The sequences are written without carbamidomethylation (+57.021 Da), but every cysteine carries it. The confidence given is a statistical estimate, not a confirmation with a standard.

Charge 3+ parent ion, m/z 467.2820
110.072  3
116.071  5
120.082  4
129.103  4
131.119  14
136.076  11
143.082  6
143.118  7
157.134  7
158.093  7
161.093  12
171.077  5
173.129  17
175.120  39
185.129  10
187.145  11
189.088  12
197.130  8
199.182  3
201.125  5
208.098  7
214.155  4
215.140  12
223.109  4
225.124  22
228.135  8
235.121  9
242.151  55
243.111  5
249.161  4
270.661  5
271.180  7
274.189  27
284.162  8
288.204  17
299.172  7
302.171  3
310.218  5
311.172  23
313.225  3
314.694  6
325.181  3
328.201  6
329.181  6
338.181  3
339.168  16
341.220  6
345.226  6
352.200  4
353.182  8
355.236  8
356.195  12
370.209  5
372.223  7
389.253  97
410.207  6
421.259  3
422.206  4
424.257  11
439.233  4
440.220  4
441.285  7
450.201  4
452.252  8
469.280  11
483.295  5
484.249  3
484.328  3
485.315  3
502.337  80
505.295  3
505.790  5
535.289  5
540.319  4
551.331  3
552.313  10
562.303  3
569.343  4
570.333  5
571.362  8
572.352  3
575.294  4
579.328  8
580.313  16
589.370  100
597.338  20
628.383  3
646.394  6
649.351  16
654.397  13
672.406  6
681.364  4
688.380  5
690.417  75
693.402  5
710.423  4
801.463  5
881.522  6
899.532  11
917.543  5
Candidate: IQLQGGITSITLR, 0.99
Molecular formula: C61H110N18O19
Monoisotopic mass: 1398.8195 Da
Backbone bonds with an ion: 11 of 12
Source protein: Cilia- and flagella-associated protein 52 (CFAP52, Q8N1V2)
Residues the ladder does not order: I1-Q2
Matched peaks:
- 158.093: y1-NH3+
- 161.093: internal TS-CO
- 171.077: internal TS-H2O
- 173.129: internal SI-CO
- 175.120: y1+
- 187.145: internal IT-CO
- 189.088: internal TS
- 197.130: internal IT-H2O
- 201.125: internal SI
- 214.155: a2+
- 215.140: internal IT
- 225.124: b2-NH3+
- 228.135: internal GGI
- 242.151: b2+
- 243.111: internal QGG
- 271.180: y2-NH3+
- 284.162: internal ITS-H2O
- 288.204: y2+
- 299.172: internal LQG
- 302.171: internal ITS
- 329.181: internal GGIT
- 355.236: b3+
- 356.195: internal LQGG
- 370.209: internal QLQ
- 372.223: y3-NH3+
- 389.253: y3+
- 483.295: b4+
- 484.328: y4-H2O+
- 485.315: y4-NH3+
- 502.337: y4+
- 540.319: b5+
- 569.343: a6+
- 571.362: y5-H2O+
- 579.328: b6-H2O+
- 580.313: b6-NH3+
- 589.370: y5+
- 597.338: b6+
- 672.406: y6-H2O+
- 690.417: y6+
- 693.402: b7-NH3+
- 710.423: b7+
- 899.532: y9-H2O+
- 917.543: y9+

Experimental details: The sample derives from Homo sapiens. The protease used was trypsin. Fragmentation technique: HCD.